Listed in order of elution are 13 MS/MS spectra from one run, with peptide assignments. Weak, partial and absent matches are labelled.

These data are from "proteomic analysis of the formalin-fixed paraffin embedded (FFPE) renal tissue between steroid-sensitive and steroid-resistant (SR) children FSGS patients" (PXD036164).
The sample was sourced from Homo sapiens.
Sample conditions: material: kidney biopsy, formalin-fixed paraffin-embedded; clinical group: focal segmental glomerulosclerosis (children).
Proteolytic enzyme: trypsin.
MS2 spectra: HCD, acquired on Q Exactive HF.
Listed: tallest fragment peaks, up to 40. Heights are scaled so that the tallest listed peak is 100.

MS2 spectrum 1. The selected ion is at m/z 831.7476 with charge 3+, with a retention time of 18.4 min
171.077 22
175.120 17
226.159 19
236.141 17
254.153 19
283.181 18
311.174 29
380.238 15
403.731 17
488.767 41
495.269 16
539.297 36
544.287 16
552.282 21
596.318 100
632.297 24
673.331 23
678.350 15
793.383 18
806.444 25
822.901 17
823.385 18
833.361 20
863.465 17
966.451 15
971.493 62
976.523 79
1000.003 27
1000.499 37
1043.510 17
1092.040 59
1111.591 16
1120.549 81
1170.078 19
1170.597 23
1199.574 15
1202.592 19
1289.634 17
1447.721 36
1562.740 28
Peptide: not identified

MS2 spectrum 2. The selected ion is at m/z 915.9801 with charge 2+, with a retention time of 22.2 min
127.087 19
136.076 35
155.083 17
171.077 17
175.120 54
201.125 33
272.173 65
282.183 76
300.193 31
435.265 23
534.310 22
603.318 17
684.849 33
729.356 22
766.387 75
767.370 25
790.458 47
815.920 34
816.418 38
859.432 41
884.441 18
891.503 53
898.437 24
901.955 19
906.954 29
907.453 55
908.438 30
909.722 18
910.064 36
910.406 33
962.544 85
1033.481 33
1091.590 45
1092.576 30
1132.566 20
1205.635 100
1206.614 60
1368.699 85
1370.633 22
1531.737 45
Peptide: ISVYYNEATGGK(me)YVPR (probable, 85%)
Formula: C84H127N21O25
Backbone bonds with an ion: 12 of 15
Source protein: Tubulin beta chain (TUBB, P07437)
Species: Homo sapiens
Ion assignments:
1205.64: y11+
1368.70: y12+
962.54: y9+
282.18: b3-H2O+
766.39: y13++
272.17: y2+
907.45: precursor-NH3++
175.12: y1+
891.50: y8+
790.46: y7+
1531.74: y13+
1091.59: y10+
859.43: y15++
816.42: y14++ M+1
136.08: Imm-Y
815.92: y14++
201.13: b2+
684.85: y12++
300.19: b3+
534.31: y4+
603.32: y11++

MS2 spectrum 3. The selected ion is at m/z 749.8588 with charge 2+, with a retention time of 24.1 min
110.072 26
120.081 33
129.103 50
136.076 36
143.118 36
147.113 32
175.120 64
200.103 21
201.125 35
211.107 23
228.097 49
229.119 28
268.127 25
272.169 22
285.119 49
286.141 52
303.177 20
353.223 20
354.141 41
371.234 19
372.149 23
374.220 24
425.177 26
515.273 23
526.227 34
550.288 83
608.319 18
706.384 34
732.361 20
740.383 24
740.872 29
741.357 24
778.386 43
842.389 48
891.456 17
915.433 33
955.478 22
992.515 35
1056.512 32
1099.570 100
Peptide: (fo)-AGAGSATLSM(ox)AYAGAR (probable, 90%)
Formula: C61H99N19O23S
Backbone bonds with an ion: 10 of 15
Source protein: Malate dehydrogenase, mitochondrial (MDH2, P40926)
Species: Homo sapiens
Ion assignments:
175.12: y1+
285.12: b4+
228.10: b3+
842.39: y8+
778.39: y8-CH4SO+
354.14: b5-H2O+
136.08: Imm-Y
992.52: y10-CH4SO+
526.23: b7-H2O+
1056.51: y10+
425.18: b6-H2O+
374.22: y4+
372.15: b5+
955.48: y9+
200.10: a3+
303.18: y3+
608.32: y6+

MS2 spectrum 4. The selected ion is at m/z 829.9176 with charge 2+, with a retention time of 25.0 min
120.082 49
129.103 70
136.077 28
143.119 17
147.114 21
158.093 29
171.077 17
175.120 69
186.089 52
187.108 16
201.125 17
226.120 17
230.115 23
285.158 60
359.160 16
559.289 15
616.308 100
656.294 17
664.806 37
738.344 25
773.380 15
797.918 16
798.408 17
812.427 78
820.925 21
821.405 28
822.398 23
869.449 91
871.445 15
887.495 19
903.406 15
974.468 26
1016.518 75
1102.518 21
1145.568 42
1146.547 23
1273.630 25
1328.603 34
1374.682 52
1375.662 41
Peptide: NAVTQEFGPVPD(cam)TAR (favoured, 70%)
Ion assignments:
616.31: y5+
869.45: y8+
812.43: y7+
1016.52: y9+
175.12: y1+
285.16: b3+
1374.68: y12+
186.09: b2+
120.08: Imm-F
1145.57: y10+
158.09: a2+
821.41: precursor-NH3++
1273.63: y11+
230.12: int TQ
820.93: precursor-H2O++
201.13: int VT
359.16: int TQE

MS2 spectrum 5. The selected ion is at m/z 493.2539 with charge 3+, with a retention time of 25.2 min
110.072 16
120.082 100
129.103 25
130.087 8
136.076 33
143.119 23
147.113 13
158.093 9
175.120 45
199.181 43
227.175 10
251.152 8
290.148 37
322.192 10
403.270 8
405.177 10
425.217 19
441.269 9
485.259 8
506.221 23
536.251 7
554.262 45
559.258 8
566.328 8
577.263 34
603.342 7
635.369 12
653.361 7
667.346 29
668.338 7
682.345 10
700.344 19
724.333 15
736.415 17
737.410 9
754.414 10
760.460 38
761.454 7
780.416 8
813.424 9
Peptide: K(me)LFYSTFATDDR (probable, 85%)
Formula: C68H100N16O21
Backbone bonds with an ion: 9 of 11
Source protein: Enoyl-CoA hydratase, mitochondrial (ECHS1, P30084)
Species: Homo sapiens
Ion assignments:
120.08: Imm-F
175.12: y1+
290.15: y2+
577.26: y5+
136.08: Imm-Y
506.22: y4+
736.42: b6-H2O+
724.33: y6+
754.41: b6+
405.18: y3+
158.09: y1-NH3+
559.26: y5-H2O+
403.27: b3+
566.33: b4+
653.36: b5+

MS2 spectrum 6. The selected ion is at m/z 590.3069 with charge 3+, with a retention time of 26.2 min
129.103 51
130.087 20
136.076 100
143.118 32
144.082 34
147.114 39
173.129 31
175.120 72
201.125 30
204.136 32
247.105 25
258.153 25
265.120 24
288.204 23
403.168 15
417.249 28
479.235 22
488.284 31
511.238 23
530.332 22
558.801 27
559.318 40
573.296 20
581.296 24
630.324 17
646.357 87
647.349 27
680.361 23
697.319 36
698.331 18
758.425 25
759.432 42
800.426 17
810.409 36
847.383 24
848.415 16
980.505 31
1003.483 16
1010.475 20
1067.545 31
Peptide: VFDK(me)DGNGYISAAELR (uncertain, 55%); or VFD(me)KDGNGYISAAELR (outside chance, 15%); or VFDKD(me)GNGYISAAELR (outside chance, 15%)
The site of the modification is ambiguous.
Source protein: Calmodulin-1 (CALM1, P0DP23)
Species: Homo sapiens
Ion assignments (first sequence):
136.08: Imm-Y
646.36: y6+
175.12: y1+
759.43: y7+
559.32: y5+
488.28: y4+
417.25: y3+
847.38: b8+
288.20: y2+
1010.48: b9+

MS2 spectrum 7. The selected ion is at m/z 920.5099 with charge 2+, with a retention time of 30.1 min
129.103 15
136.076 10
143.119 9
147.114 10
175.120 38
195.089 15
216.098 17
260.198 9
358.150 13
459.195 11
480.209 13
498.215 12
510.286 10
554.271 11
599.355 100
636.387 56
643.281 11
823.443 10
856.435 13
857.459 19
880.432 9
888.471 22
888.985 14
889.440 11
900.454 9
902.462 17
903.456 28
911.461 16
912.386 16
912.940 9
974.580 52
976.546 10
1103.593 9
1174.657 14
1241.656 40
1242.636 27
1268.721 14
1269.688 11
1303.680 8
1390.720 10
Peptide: GHYTIGK(me)EIIDPVLDR (outside chance, 30%); or GHYTIGKE(me)IIDPVLDR (outside chance, 10%)
The site of the modification is ambiguous.
Ion assignments (first sequence):
599.36: y5+
1241.66: b11+
175.12: y1+
195.09: b2+
1268.72: y11+
358.15: b3+
554.27: b5-H2O+
459.20: b4+
136.08: Imm-Y
900.45: b8+

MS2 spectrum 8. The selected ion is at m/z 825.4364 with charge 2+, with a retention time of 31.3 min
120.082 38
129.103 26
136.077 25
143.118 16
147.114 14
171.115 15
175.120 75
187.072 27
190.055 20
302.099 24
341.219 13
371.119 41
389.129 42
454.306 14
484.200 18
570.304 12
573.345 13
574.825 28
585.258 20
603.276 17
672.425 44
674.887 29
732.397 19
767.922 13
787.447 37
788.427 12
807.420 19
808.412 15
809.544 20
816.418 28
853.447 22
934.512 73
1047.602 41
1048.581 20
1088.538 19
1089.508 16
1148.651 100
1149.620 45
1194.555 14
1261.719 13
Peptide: DADSITLFDVQQK(me)R (probable, 85%)
Formula: C71H116N20O25
Backbone bonds with an ion: 11 of 13
Source protein: Coatomer subunit alpha (COPA, P53621)
Species: Homo sapiens
Ion assignments:
1148.65: y9+
175.12: y1+
934.51: y7+
672.43: y5+
389.13: b4+
1047.60: y8+
371.12: b4-H2O+
120.08: Imm-F
787.45: y6+
674.89: y11++
816.42: precursor-H2O++
574.83: y9++
187.07: b2+
302.10: b3+
585.26: b6-H2O+
732.40: y12++
484.20: b5-H2O+
573.35: y4+
767.92: y13++
1261.72: y10+

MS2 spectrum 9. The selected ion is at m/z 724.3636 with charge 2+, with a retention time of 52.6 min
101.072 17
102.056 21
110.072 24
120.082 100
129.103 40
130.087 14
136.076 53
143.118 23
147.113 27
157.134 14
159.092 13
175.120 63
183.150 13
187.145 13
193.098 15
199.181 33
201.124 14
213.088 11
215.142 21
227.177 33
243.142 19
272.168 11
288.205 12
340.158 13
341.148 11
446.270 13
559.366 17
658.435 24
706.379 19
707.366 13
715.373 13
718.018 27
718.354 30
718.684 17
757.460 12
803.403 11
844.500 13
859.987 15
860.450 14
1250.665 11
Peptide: no peptide assigned

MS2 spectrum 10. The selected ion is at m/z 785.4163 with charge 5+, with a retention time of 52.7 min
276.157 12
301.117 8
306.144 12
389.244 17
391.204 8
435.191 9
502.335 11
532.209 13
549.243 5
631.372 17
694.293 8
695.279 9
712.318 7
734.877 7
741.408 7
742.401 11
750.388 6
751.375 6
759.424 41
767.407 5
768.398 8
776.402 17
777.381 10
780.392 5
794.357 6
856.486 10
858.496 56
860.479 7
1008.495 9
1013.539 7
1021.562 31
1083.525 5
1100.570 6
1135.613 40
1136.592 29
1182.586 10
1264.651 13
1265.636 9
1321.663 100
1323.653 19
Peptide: LVAVSKTKPADMVIEAYGHGQRTFGENYVQELLEK picked at isotope +2 (uncertain, 50%); or LVAVSKTKPADMVIEAYGHGQ(deam)RTFGENYVQELLEK picked at isotope +1 (outside chance, 35%); or LVAVSKTKPADMVIEAYGHGQRTFGEN(deam)YVQELLEK picked at isotope +1 (outside chance, 5%)
The 1 Da shift has two readings: isotope or deamidation.
Source protein: Pyridoxal phosphate homeostasis protein (PLPBP, O94903)
Species: Homo sapiens
Ion assignments (first sequence):
1321.66: y11+
858.50: y7+
759.42: y6+
1135.61: y9+
1021.56: y8+
631.37: y5+
389.24: y3+
776.40: y13-H2O++
1264.65: y10+
306.14: int TFG
276.16: y2+
502.34: y4+
742.40: y6-NH3+
435.19: int TFGE
301.12: int GEN
734.88: y12++
741.41: y6-H2O+
780.39: y20+++

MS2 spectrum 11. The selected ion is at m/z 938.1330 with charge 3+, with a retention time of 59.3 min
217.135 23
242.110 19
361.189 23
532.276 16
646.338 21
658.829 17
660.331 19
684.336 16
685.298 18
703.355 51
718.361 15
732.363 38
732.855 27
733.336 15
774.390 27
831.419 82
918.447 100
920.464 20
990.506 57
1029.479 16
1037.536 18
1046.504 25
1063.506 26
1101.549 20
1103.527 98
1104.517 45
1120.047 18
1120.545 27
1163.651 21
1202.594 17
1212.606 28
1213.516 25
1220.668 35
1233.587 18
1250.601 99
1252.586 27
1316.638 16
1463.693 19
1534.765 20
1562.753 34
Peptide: unassigned

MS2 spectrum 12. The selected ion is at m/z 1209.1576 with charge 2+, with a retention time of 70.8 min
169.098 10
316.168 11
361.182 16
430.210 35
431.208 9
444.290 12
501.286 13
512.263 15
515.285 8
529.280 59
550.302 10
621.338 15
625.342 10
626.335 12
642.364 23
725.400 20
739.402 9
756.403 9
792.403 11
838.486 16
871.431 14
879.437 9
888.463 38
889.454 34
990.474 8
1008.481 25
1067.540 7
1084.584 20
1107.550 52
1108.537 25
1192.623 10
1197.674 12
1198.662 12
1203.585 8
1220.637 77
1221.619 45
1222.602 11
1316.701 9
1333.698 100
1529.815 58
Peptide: HIADLAGNSEVILPVPAFNVINGG (probable, 90%)
Formula: C109H173N29O33
Backbone bonds with an ion: 9 of 23
Source protein: Alpha-enolase (ENO1, P06733)
Species: Homo sapiens
Ion assignments:
1220.64: b12+
529.28: int PAFNV
1107.55: b11+
888.46: y9+
430.21: int PAFN
1008.48: b10+
642.36: int PAFNVI
1084.58: y11+
621.34: b6+
871.43: y9-NH3+
1197.67: y12+
626.34: int PVPAFN
316.17: int PAF
792.40: b8+
550.30: b5+
169.10: int PA
879.44: b9+
1316.70: b13-NH3+
990.47: b10-H2O+

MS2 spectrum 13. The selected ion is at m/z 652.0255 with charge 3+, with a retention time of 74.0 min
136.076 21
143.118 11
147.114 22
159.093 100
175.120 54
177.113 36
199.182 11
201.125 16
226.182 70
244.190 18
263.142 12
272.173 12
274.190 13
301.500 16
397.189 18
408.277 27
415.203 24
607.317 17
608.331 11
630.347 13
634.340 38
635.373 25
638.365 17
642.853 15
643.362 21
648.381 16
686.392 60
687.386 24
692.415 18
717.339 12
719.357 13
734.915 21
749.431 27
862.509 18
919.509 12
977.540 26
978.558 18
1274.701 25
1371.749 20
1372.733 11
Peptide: (fo)-VTWAPPPSIDLTNFLVR (uncertain, 55%)
Ion assignments:
159.09: Imm-W
686.39: y12++
175.12: y1+
749.43: y6+
977.54: y8+
1274.70: y11+
415.20: b3+
734.92: y13++
1371.75: y12+
862.51: y7+
397.19: b3-H2O+
648.38: y5+
201.13: a2+
274.19: y2+